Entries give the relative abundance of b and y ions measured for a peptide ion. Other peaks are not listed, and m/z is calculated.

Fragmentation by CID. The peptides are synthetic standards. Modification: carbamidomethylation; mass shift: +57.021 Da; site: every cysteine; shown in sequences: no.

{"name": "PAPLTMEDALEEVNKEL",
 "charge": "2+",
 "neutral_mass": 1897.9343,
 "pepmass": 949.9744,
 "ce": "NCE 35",
 "x": [266.150, 379.234, 389.239, 480.282, 487.264, 503.282, 580.296, 602.351, 611.322, 710.337, 731.393, 740.365, 817.403, 819.906, 855.392, 860.436, 865.930, 884.427, 901.448, 926.429, 973.520, 1039.513, 1044.557, 1159.584, 1168.555, 1288.627, 1297.598, 1396.667, 1419.667, 1510.709, 1520.715, 1633.799, 1638.804, 1730.852, 1767.847, 1801.889],
 "rel_int": [0.1, 3.9, 3.4, 3.5, 0.6, 9.0, 0.2, 7.6, 3.5, 0.6, 13.6, 14.4, 2.3, 4.0, 14.4, 16.4, 100.0, 63.7, 5.8, 11.7, 7.1, 11.5, 15.1, 15.6, 14.2, 14.2, 13.7, 16.9, 10.9, 6.6, 12.5, 1.5, 2.4, 8.2, 0.1, 0.3],
 "annotation": ["b3", "b4", "y3", "b5", "y8++", "y4", "y10++", "y5", "b6", "y12++", "y6", "b7", "y14++", "b15++", "b8", "y7", "y15++", "b16++", "y16++", "b9", "y8", "b10", "y9", "y10", "b11", "y11", "b12", "b13", "y12", "b14", "y13", "y14", "b15", "y15", "b16", "y16"]}

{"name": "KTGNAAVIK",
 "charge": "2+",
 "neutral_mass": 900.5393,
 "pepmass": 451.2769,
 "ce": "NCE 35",
 "x": [147.113, 201.111, 230.150, 251.173, 260.197, 272.148, 287.171, 308.195, 321.682, 336.706, 359.265, 378.224, 387.229, 401.214, 472.251, 501.340, 543.289, 615.382, 642.357, 672.404, 755.441, 773.452],
 "rel_int": [19.9, 11.3, 1.1, 5.8, 49.3, 4.9, 2.1, 1.3, 8.4, 4.3, 15.1, 10.9, 9.7, 22.2, 1.6, 2.8, 12.2, 1.9, 100.0, 23.0, 35.3, 19.2],
 "annotation": ["y1", "b4++", "b2", "y5++", "y2", "b6++", "b3", "y6++", "b7++", "y7++", "y3", "b8++", "y8++", "b4", "b5", "y5", "b6", "y6", "b7", "y7", "b8", "y8"]}

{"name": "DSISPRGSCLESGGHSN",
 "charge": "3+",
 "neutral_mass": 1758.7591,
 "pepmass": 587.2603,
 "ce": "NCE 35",
 "x": [179.079, 203.066, 220.093, 236.101, 316.150, 344.138, 357.152, 357.182, 400.680, 400.698, 403.182, 414.173, 471.195, 480.696, 480.714, 524.212, 537.256, 558.227, 601.777, 645.293, 656.336, 673.804, 679.299, 687.269, 702.315, 713.358, 722.815, 770.844, 779.357, 800.353, 800.390, 814.360, 960.384, 960.420, 1047.416, 1073.504, 1104.438, 1202.547, 1260.539, 1403.622],
 "rel_int": [0.1, 2.8, 0.7, 0.5, 3.8, 2.3, 1.9, 1.9, 2.6, 2.6, 6.7, 3.0, 13.2, 3.2, 3.2, 2.9, 15.1, 28.7, 7.1, 7.8, 3.4, 4.7, 33.6, 11.3, 6.1, 2.4, 100.0, 5.3, 24.5, 5.9, 5.9, 35.7, 2.4, 2.4, 0.1, 1.6, 0.1, 0.2, 0.1, 0.1],
 "annotation": ["y3++", "b2", "y2", "y5++", "b3", "y7++", "y3", "b7++", "y8++", "b8++", "b4", "y4", "y5", "y9++", "b9++", "y10++", "b10++", "y6", "b11++", "b12++", "b6", "b13++", "y13++", "y7", "b14++", "b7", "y14++", "b15++", "y15++", "y8", "b8", "b16++", "y9", "b9", "y10", "b10", "y11", "b11", "y12", "b14"]}

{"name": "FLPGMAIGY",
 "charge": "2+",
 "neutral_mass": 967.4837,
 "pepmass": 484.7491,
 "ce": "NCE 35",
 "x": [182.081, 239.103, 261.160, 352.187, 358.213, 415.234, 423.224, 546.274, 554.264, 611.286, 617.312, 708.339, 730.396, 787.417, 821.423],
 "rel_int": [26.0, 45.3, 7.9, 18.1, 3.6, 2.3, 100.0, 99.2, 2.5, 2.1, 18.6, 11.9, 64.8, 27.2, 0.5],
 "annotation": ["y1", "y2", "b2", "y3", "b3", "b4", "y4", "b5", "y5", "y6", "b6", "y7", "b7", "b8", "y8"]}

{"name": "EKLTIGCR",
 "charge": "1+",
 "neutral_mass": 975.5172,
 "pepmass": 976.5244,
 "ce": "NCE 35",
 "x": [335.150, 371.229, 392.171, 472.277, 505.255, 585.361, 606.303, 642.382, 719.387, 802.413, 847.482],
 "rel_int": [3.6, 5.8, 4.2, 4.1, 6.5, 7.6, 7.3, 2.3, 11.1, 9.2, 100.0],
 "annotation": ["y2", "b3", "y3", "b4", "y4", "b5", "y5", "b6", "y6", "b7", "y7"]}

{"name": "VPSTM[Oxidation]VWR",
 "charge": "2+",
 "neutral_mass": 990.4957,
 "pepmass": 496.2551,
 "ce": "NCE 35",
 "x": [175.119, 197.128, 284.160, 304.155, 354.679, 361.198, 385.208, 398.195, 446.721, 460.267, 532.244, 607.302, 631.312, 708.350, 795.382, 817.391, 892.435],
 "rel_int": [1.6, 4.1, 1.6, 0.8, 0.5, 3.2, 1.6, 2.0, 100.0, 3.4, 1.4, 3.3, 4.5, 3.3, 17.2, 1.8, 4.8],
 "annotation": ["y1", "b2", "b3", "y4++", "y5++", "y2", "b4", "y6++", "y7++", "y3", "b5", "y4", "b6", "y5", "y6", "b7", "y7"]}

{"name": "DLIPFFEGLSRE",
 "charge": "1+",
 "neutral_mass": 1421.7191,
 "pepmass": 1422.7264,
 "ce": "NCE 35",
 "x": [439.255, 504.278, 561.299, 586.324, 690.342, 733.392, 837.410, 862.435, 919.456, 984.479, 1032.540, 1081.531, 1119.572, 1194.615, 1275.673, 1307.699],
 "rel_int": [0.1, 0.3, 12.5, 0.1, 0.9, 0.4, 1.5, 0.5, 0.9, 0.4, 0.6, 7.6, 0.3, 3.2, 9.0, 100.0],
 "annotation": ["b4", "y4", "y5", "b5", "y6", "b6", "y7", "b7", "b8", "y8", "b9", "y9", "b10", "y10", "b11", "y11"]}

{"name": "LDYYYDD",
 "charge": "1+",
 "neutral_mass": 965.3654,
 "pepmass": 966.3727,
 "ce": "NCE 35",
 "x": [392.182, 412.135, 555.245, 575.198, 718.308, 738.262, 833.335, 853.289],
 "rel_int": [19.8, 7.6, 33.7, 13.0, 55.3, 19.4, 100.0, 3.4],
 "annotation": ["b3", "y3", "b4", "y4", "b5", "y5", "b6", "y6"]}